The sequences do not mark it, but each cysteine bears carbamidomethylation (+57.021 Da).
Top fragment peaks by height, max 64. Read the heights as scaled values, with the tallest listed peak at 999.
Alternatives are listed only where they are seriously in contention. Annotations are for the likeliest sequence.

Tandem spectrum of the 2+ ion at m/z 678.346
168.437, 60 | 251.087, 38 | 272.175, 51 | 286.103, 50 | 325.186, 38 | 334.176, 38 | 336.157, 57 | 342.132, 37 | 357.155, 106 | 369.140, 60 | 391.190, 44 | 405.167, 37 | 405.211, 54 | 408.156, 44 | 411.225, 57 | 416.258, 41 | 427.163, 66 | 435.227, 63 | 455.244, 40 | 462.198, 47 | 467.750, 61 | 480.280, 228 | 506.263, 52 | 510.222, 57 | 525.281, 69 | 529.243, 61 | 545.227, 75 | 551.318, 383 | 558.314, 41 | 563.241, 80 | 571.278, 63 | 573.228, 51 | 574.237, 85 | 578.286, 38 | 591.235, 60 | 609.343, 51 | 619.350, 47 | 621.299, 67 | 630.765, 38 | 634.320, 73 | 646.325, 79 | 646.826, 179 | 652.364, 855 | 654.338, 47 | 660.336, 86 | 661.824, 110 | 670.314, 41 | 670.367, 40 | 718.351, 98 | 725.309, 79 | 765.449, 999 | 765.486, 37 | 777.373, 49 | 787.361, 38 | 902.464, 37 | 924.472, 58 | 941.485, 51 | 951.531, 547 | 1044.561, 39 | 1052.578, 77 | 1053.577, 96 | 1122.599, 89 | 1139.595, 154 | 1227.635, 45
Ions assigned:
- 480.280: y4+
- 551.318: y5+ +A
- 652.364: y6+ +T
- 765.449: y7+ +L
- 951.531: y8+ +W
- 1052.578: y9+ +T
- 1139.595: y10+ +S
- 405.167: b4+
- 591.235: b5+ +W
- 467.750: y8-NH3++
- 1122.599: y10-NH3+
- 286.103: b3-H2O+
- 573.228: b5-H2O+
- 787.361: b7-H2O+
- 563.241: a5+
- 334.176: AYV internal
- 336.157: TAY internal
- 405.211: AYVA internal
- 462.198: SSTW internal
- 1053.577: y9+ isotope
Match: ESSTWLTAYVAK
Confidence in the match: high
Other candidates: none
Modified residues: none
Formula: C62H94N14O20
Explained intensity: 60%
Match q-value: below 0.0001
Measured neutral mass: 1354.677 Da
Residues the ladder does not order: E1-S2, Y9-K12

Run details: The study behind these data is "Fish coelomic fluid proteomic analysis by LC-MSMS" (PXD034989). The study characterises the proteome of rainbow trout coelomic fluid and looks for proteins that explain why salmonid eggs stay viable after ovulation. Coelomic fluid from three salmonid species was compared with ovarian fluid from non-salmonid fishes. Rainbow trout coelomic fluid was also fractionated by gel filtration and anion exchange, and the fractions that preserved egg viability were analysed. enzyme=trypsin. Which instrument? timsTOF Pro.